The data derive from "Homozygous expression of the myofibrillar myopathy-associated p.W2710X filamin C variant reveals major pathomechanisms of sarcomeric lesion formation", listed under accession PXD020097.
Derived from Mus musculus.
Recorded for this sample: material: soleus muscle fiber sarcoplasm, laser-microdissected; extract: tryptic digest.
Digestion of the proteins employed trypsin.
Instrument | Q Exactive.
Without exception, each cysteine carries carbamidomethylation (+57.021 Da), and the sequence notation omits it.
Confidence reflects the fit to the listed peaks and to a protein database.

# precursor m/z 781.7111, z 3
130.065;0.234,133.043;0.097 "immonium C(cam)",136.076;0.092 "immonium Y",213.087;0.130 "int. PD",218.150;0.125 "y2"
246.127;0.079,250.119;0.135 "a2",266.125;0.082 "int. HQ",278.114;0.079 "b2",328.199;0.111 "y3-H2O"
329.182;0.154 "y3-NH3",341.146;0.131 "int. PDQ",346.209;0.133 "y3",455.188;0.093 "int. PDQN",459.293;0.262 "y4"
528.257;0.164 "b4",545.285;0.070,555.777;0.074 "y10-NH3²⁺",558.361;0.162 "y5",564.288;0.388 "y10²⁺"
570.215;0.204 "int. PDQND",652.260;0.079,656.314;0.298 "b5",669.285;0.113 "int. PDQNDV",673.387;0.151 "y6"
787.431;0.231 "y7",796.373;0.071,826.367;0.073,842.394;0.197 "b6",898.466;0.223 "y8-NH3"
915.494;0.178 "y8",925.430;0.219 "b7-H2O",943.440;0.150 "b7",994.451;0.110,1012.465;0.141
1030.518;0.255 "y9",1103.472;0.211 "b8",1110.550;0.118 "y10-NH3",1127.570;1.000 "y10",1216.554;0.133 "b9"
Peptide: NYLHQWTCLPDQNDVIQAK (99%)
PTMs: only the fixed ones
Error: +0.0 ppm
Explained intensity: 88%
Backbone bonds with an ion: 15 of 18
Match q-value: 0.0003
Protein: Nebulin (Neb, A0A571BF58)
Precursor neutral mass: 2342.111 Da